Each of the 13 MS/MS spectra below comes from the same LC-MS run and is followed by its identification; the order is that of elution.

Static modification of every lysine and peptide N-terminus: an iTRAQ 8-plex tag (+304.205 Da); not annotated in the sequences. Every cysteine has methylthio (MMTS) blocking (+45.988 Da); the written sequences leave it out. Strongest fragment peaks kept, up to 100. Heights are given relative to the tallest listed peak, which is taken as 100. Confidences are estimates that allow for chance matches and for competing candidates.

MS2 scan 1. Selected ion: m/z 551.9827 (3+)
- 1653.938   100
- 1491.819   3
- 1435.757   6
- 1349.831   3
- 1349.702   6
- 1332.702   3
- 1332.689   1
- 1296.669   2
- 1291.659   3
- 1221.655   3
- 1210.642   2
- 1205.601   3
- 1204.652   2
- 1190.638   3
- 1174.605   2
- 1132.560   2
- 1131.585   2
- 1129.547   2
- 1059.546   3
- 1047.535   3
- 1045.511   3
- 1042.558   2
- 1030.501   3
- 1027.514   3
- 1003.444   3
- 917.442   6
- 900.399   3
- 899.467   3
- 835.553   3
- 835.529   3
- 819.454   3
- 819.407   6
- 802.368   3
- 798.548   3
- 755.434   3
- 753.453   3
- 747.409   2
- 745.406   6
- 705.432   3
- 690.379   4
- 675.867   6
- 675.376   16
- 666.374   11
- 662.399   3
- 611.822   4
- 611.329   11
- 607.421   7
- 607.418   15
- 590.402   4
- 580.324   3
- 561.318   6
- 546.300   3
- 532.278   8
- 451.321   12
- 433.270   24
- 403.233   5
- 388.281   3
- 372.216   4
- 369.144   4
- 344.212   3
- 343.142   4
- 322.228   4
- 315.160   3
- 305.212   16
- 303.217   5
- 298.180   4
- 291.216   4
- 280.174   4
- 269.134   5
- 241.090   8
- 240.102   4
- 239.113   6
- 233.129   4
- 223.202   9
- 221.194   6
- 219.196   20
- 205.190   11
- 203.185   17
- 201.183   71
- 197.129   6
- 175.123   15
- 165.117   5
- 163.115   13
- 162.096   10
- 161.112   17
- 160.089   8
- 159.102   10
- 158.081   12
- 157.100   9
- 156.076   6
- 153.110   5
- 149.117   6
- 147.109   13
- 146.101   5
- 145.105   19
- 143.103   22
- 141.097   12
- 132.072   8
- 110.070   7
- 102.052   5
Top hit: QQEELDRK
Match probability: 90%
Fragment annotation:
intact tag	305.212
b1	433.270
y1	451.321
p-NH3³⁺	546.300
y2-NH3	590.402
y2	607.418
y7²⁺	611.329
b3	690.379
y3-NH3	705.432
b4	819.407
y4	835.529
b6-NH3	1030.501
b6	1047.535
y7-NH3	1204.652
y7	1221.655
p	1653.938

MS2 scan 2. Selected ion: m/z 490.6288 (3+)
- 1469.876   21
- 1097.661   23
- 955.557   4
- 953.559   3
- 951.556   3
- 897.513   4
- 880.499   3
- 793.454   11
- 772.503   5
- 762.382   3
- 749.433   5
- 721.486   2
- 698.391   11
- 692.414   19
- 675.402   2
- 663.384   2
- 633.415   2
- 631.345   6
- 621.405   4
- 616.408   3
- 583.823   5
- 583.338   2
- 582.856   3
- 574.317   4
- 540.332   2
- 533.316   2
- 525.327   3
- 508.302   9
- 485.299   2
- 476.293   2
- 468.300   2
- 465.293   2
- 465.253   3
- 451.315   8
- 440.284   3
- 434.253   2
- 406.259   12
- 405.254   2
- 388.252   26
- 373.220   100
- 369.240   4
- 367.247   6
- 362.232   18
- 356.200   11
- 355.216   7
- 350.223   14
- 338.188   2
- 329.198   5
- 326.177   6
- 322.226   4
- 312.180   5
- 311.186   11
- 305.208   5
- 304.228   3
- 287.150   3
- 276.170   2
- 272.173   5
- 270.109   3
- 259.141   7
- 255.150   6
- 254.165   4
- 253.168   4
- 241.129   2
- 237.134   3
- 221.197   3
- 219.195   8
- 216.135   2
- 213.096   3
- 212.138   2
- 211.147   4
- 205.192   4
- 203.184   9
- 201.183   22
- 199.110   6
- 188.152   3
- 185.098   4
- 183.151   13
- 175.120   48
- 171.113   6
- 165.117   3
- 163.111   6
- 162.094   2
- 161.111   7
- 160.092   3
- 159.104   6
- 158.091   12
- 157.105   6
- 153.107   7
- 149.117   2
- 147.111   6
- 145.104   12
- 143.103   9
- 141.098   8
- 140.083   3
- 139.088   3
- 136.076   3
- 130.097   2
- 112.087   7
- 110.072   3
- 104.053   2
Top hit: TPLRPLDPTR
Match probability: 99%
Fragment annotation:
Imm-R-NH3	112.087
y1-NH3	158.091
y1	175.120
y2-NH3	259.141
y2	276.170
y3-H2O	355.216
y3-NH3	356.200
int. PLR	367.247
y3	373.220
b1	406.259
b2-H2O	485.299
b7-H2O²⁺	540.332
b3	616.408
int. PLRPLD	692.414
y6	698.391
b4	772.503
b7	1097.661
p	1469.876

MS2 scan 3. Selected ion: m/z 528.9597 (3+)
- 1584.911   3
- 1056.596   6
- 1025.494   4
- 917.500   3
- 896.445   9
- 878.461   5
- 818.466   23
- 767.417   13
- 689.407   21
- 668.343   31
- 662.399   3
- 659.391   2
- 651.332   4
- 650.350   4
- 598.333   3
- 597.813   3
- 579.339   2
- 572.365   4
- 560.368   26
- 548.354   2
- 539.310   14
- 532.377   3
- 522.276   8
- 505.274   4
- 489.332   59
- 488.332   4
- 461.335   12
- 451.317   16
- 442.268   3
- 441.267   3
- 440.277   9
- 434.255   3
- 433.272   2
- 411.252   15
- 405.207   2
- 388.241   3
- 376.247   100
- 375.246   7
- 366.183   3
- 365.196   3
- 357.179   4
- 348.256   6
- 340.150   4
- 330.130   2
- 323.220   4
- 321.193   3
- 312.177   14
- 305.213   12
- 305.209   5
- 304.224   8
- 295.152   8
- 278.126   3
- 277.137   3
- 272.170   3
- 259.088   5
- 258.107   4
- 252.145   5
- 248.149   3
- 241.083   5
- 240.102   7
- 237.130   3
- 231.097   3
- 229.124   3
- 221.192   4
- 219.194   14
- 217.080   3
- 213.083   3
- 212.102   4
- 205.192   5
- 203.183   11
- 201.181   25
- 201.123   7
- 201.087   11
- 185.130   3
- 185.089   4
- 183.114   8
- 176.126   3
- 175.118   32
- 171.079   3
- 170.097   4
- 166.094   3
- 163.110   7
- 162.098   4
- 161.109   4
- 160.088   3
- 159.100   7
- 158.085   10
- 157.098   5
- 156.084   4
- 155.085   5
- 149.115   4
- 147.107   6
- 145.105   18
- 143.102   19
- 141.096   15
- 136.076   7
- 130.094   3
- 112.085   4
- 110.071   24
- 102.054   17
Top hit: ALAEEVEQVHR
Match probability: 99%
Fragment annotation:
Imm-E	102.054
Imm-H	110.071
Imm-R-NH3	112.085
y1	175.118
int. AE	201.087
int. EQ	258.107
y2-NH3	295.152
intact tag	305.209
y2	312.177
int. AEE	330.130
a1	348.256
y9³⁺	366.183
b1	376.247
y3	411.252
a2	461.335
b2	489.332
y4-NH3	522.276
a3	532.377
y4	539.310
b3	560.368
y5-NH3	651.332
y5	668.343
b4	689.407
y6	767.417
b5	818.466
y7-H2O	878.461
y7	896.445
y8	1025.494

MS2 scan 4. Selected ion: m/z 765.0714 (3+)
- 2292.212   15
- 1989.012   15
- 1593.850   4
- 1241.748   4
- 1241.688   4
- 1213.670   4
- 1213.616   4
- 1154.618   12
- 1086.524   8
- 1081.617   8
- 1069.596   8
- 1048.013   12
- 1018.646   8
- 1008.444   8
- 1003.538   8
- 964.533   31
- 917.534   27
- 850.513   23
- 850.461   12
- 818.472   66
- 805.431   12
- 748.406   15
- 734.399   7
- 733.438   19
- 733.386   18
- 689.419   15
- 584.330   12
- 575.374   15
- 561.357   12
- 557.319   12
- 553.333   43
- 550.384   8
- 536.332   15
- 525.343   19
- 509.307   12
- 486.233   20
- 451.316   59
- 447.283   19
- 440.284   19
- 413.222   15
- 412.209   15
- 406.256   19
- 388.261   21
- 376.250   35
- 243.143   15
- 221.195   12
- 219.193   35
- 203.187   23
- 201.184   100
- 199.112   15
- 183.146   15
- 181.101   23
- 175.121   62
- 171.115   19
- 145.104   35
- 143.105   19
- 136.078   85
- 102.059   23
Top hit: AALEEVYPDLTPEETRR
Match probability: 90%
Fragment annotation:
Imm-Y	136.078
y1	175.121
b1	376.250
b2	447.283
b4	689.419
b5	818.472
b6	917.534
y10	1213.616

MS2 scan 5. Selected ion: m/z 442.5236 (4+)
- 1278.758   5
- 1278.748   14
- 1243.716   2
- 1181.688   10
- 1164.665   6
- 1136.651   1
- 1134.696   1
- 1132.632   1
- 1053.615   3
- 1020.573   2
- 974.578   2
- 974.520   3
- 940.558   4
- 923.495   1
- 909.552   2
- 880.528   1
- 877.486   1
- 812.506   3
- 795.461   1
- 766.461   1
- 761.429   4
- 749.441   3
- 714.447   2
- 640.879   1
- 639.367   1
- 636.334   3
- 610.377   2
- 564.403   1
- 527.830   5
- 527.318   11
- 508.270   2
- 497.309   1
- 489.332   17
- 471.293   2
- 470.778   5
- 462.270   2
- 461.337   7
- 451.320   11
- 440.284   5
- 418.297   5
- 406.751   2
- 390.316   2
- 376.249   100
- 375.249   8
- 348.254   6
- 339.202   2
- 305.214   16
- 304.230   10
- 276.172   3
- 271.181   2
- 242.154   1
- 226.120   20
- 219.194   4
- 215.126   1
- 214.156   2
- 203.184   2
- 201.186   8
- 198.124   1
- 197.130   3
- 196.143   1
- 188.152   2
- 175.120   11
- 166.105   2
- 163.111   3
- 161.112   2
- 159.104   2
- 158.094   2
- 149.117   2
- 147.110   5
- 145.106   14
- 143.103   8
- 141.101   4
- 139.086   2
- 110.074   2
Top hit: LAQPAPYSAIK
Match probability: 90%
Fragment annotation:
intact tag	305.214
b1	418.297
y1	451.320
a2	461.337
b2	489.332
y7²⁺	527.318
y2	564.403
b4	714.447
y7	1053.615
b8	1132.632
y9	1278.748

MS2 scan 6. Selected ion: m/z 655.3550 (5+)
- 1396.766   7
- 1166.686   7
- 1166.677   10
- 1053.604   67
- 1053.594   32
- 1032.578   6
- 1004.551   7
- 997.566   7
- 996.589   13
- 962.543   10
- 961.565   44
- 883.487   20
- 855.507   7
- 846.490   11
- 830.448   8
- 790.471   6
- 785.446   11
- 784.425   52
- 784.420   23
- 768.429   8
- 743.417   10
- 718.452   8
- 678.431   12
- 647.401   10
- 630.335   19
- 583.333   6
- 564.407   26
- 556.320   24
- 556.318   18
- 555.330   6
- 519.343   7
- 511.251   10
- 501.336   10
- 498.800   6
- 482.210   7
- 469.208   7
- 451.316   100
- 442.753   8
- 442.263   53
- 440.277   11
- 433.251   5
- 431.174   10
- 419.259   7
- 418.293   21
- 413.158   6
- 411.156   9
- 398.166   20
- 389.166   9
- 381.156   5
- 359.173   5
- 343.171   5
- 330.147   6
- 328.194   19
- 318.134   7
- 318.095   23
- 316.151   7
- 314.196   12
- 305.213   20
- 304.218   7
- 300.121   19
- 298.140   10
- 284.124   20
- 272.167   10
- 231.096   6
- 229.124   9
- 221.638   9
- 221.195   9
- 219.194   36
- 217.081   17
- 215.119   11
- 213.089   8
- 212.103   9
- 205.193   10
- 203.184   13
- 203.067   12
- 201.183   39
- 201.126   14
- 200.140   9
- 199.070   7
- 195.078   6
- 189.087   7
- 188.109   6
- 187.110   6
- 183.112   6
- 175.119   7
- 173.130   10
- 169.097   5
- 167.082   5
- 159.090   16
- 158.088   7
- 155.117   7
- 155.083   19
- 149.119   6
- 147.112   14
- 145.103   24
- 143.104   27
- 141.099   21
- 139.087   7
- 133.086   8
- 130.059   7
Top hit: HNVEVLGILSDDVETDTVAPGENLK
Match probability: 90%
Fragment annotation:
b1²⁺	221.638
int. PGE	284.124
int. LSD-H2O	298.140
intact tag	305.213
int. LSD	316.151
int. SDD	318.095
b3²⁺	328.194
int. PGEN	398.166
b5-H2O²⁺	433.251
b1	442.263
y1	451.316
b6²⁺	498.800
int. PGENL	511.251
b2	556.318
y2	564.407
b4	784.425
y4-NH3	790.471
y13-NH3²⁺	830.448
y5-H2O	846.490
b5	883.487
y6	961.565
b6	996.589
b7	1053.604
b8	1166.686

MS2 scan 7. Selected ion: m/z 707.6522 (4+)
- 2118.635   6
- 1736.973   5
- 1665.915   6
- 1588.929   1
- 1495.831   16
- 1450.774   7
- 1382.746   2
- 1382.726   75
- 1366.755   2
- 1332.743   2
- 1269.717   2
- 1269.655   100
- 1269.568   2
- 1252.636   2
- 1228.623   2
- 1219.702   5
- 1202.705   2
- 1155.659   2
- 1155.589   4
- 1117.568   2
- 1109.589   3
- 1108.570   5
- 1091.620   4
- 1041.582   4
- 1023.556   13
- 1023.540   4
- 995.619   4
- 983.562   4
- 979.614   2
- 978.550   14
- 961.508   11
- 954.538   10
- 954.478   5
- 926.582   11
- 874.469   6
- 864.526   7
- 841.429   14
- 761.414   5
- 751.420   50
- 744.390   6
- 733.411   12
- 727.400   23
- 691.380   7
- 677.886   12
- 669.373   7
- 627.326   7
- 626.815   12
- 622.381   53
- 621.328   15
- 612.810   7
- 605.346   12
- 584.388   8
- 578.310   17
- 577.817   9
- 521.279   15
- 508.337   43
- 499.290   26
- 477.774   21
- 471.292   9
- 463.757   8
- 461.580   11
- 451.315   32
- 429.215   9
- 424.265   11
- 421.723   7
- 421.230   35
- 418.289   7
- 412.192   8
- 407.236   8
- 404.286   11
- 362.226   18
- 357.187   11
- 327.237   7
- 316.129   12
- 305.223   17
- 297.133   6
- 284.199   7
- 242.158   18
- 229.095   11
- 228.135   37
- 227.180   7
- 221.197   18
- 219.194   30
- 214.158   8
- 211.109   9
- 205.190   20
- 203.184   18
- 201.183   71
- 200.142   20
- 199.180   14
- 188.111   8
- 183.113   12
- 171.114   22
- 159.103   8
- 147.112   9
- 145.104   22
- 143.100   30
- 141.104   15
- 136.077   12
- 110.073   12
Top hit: GHLDNISNNLLIGAINIENGK
Match probability: 99%
Fragment annotation:
Imm-H	110.073
int. IG	171.114
int. NI	228.135
int. NN	229.095
b5²⁺	421.230
y1	451.315
a2	471.292
b6²⁺	477.774
b2	499.290
y2	508.337
b7²⁺	521.279
b8²⁺	578.310
a3	584.388
y3-NH3	605.346
y3	622.381
b9-NH3²⁺	626.815
b4	727.400
y4-H2O	733.411
y4	751.420
y5	864.526
b6	954.538
y6-NH3	961.508
y6	978.550
b7-H2O	1023.556
b7	1041.582
y7	1091.620
b8	1155.589
y9	1219.702
b9-NH3	1252.636
b9	1269.655
b10	1382.726
b11	1495.831
b13	1665.915
b14	1736.973

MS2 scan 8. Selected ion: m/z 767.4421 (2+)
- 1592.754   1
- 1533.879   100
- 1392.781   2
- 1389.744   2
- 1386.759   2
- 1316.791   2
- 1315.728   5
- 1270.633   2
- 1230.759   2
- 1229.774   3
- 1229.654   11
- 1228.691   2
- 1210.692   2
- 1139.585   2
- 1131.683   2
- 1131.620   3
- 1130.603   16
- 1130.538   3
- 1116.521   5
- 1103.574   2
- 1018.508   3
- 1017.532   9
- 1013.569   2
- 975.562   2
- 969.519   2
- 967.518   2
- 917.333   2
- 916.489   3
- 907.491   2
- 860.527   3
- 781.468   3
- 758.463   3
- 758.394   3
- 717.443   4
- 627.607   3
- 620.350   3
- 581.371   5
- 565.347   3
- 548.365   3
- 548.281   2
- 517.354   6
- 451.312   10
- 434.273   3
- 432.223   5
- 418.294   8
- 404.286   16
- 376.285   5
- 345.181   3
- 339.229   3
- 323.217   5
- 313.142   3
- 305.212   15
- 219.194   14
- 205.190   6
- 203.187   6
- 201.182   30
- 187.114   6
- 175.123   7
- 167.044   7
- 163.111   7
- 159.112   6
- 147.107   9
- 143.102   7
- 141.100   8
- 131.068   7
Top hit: VLTELLEQER
Match probability: 90%
Fragment annotation:
y1	175.123
a1	376.285
b1	404.286
y3	432.223
b5	860.527
y7	916.489
y8	1017.532
y9	1130.603
b8	1230.759

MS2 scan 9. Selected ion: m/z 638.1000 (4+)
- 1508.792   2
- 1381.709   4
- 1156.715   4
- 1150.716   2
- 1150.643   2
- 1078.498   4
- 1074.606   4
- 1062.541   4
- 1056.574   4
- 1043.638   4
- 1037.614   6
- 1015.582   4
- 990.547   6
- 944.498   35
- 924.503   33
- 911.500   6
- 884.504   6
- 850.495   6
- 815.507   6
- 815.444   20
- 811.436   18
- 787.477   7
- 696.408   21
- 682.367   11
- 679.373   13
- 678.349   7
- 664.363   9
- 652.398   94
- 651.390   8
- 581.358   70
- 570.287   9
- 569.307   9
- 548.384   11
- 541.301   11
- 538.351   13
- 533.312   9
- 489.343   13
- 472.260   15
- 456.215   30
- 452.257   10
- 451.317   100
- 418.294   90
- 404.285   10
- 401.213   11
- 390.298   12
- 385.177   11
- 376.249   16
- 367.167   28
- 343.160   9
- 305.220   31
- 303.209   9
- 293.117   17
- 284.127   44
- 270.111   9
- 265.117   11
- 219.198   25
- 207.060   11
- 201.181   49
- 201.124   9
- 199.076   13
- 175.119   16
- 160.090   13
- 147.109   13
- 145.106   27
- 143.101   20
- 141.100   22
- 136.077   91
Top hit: LYAYEPADTALLLDNMK
Match probability: 99%
Fragment annotation:
Imm-Y	136.077
int. LDN	343.160
a1	390.298
b1	418.294
y1	451.317
b2	581.358
b3	652.398
y3-NH3	679.373
y3	696.408
y4	811.436
y5	924.503
b5	944.498
y6	1037.614
b10-H2O	1381.709

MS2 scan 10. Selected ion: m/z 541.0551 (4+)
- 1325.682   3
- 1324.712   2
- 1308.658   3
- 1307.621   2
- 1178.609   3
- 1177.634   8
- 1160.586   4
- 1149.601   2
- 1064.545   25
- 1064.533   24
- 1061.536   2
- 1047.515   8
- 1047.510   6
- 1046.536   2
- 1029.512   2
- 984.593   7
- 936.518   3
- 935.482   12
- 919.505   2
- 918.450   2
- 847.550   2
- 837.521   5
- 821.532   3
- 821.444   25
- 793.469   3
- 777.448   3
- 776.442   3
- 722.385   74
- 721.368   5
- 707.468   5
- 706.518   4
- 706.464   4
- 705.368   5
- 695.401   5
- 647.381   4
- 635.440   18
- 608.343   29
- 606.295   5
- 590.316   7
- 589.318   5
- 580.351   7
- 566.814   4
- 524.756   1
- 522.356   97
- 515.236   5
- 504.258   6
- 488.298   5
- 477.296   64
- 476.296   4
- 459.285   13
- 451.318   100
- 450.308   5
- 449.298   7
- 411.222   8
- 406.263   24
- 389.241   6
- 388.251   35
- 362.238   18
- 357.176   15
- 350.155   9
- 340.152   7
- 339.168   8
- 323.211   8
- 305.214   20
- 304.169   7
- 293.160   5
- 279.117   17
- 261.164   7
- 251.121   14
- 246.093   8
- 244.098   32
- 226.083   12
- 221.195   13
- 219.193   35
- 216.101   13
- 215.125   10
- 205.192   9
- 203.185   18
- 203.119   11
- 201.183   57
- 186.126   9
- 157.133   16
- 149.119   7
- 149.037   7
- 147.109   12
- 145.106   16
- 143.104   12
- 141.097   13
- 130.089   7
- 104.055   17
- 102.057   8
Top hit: TAMNVNEIFMAIAK
Match probability: 99%
Fragment annotation:
Imm-E	102.057
Imm-M	104.055
int. MN	246.093
int. FM-CO	251.121
int. FM	279.117
intact tag	305.214
int. NEI-H2O	339.168
int. FMA	350.155
int. NEI	357.176
b1	406.263
a2	449.298
y1	451.318
b2-H2O	459.285
b2	477.296
y2	522.356
a3	580.351
b3-H2O	590.316
b3	608.343
y3	635.440
b4-NH3	705.368
y4	706.464
b4	722.385
y11²⁺	777.448
b5	821.444
y5	837.521
b6-NH3	918.450
b6	935.482
y6	984.593
b7-H2O	1046.536
b7-NH3	1047.510
b7	1064.533
b8-NH3	1160.586
b8	1177.634
b9	1324.712

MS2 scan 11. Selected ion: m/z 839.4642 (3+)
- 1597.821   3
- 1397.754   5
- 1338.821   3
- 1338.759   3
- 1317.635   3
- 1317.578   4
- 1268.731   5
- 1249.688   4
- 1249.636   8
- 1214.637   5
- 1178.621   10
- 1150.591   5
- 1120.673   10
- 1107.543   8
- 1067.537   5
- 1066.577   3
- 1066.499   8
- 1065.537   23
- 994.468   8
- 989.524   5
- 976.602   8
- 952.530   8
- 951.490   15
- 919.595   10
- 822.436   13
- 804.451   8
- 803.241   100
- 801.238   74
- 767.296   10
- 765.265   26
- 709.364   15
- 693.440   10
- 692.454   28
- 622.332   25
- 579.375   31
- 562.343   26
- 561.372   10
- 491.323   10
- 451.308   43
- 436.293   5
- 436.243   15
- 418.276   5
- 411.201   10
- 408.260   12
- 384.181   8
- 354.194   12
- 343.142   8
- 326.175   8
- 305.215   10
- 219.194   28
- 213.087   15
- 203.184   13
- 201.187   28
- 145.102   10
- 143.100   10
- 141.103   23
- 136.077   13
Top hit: MWSIENIAFGSGGGLLQK
Match probability: 99%
Fragment annotation:
a1	408.260
y2-NH3	562.343
y2	579.375
b2	622.332
y3	692.454
b3	709.364
b4-H2O	804.451
b4	822.436
y6	919.595
b5	951.490
y7	976.602
b6	1065.537
y9	1120.673
b7	1178.621
b8	1249.636
y11	1338.759
b12	1597.821

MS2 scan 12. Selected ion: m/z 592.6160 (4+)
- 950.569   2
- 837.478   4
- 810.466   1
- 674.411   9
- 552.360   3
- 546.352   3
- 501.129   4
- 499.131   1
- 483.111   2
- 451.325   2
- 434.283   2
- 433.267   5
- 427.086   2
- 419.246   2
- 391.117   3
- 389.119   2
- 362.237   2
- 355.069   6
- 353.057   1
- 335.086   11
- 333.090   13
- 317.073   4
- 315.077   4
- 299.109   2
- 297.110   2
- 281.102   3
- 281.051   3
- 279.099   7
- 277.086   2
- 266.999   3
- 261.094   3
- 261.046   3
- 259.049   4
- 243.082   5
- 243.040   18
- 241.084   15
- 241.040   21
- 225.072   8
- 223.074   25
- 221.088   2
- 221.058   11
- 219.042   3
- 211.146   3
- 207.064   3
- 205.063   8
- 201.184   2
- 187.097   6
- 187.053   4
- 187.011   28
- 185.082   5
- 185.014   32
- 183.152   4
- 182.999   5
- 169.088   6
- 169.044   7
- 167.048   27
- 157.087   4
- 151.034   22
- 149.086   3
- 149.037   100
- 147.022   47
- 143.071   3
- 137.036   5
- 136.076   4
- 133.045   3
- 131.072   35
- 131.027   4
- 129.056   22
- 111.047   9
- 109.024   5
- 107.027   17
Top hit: GALQYLVPILTQTLTK
Match probability: 90%
Fragment annotation:
Imm-Y	136.076
b1	362.237
b2	433.267
y1-NH3	434.283
y1	451.325
b3	546.352
y2	552.360
b4	674.411
b5	837.478
b6	950.569

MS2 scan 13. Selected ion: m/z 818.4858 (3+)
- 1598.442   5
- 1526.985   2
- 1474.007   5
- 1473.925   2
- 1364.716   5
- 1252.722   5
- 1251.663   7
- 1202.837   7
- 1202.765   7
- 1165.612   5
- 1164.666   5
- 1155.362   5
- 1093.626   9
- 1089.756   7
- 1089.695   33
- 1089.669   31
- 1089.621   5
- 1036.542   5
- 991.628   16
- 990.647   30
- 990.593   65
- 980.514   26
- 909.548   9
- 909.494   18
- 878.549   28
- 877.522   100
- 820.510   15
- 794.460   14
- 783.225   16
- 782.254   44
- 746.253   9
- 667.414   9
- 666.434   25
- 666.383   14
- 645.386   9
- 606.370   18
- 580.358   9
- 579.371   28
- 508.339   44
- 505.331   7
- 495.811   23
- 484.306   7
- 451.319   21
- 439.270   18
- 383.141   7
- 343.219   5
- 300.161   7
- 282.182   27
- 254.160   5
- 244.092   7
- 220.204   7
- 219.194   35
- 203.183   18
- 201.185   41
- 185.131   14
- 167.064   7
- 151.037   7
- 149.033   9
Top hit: SLTTLGLVISALADQSAGK
Match probability: 99%
Fragment annotation:
y1	451.319
b2	505.331
y2	508.339
y3	579.371
b3	606.370
y5	794.460
b5	820.510
b6	877.522
y6	909.494
y7	980.514
b8	1089.669
y8	1093.626
y9	1164.666
b9	1202.765
y10	1251.663
b12	1473.925

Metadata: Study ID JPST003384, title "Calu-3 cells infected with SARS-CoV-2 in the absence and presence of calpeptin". The origin of the sample is Homo sapiens. Experimental condition: strain: Calu-3; material: cells. Digestion: trypsin. Acquisition was done on TripleTOF 5600.